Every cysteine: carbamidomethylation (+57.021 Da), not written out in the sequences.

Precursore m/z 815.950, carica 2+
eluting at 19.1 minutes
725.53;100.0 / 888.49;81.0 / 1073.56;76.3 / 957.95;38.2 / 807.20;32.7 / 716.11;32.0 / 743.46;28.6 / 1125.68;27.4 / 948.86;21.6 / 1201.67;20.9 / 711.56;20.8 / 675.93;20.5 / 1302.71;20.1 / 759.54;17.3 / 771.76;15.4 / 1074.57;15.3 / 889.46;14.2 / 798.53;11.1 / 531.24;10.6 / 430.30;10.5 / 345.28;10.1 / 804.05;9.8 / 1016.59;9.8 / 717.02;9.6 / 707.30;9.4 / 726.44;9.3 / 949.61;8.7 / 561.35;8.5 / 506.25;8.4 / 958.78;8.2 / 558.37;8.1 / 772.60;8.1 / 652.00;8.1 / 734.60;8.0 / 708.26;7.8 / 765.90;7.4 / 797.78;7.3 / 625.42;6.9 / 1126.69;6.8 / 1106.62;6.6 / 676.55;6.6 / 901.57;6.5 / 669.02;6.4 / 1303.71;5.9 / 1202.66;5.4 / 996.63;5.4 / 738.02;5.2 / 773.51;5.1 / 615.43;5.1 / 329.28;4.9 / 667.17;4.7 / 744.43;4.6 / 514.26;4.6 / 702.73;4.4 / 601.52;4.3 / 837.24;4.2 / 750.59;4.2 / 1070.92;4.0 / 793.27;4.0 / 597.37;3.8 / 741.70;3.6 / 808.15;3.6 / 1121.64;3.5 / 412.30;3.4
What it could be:
1. ISKTKGQPREPQVY [high]
Modifications: none; Molecular formula: C72H119N21O22; Calculated mass: 1629.8839 Da; Share of listed intensity explained: 65%; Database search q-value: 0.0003; Neutral mass: 1629.885 Da
Fragment assignments: 329.28 (b3); 412.30 (b4-H2O); 430.30 (b4); 506.25 (y4); 558.37 (b5); 597.37 (b6-H2O); 601.52 (y10++); 615.43 (b6); 652.00 (y11++); 675.93 (b12++); 716.11 (y12++); 725.53 (b13++ or b7-H2O); 743.46 (b7); 744.43 (b7 M+1); 759.54 (y13++); 807.20 (precursor-H2O++); 888.49 (y7); 889.46 (y7 M+1); 996.63 (b9); 1016.59 (y8); 1073.56 (y9); 1074.57 (y9 M+1); 1125.68 (b10); 1126.69 (b10 M+1); 1201.67 (y10); 1202.66 (y10 M+1); 1302.71 (y11); 1303.71 (y11 M+1)

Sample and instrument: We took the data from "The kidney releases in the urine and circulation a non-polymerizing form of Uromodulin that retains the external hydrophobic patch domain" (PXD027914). Taxon: Homo sapiens. The sample: method: Orbitrap Fusion Lumos, chymotrypsin digest, CID. Proteins were subjected to digestion with chymotrypsin. MS2 fragmentation method: CID. Fragment tolerance: 0.5 m/z.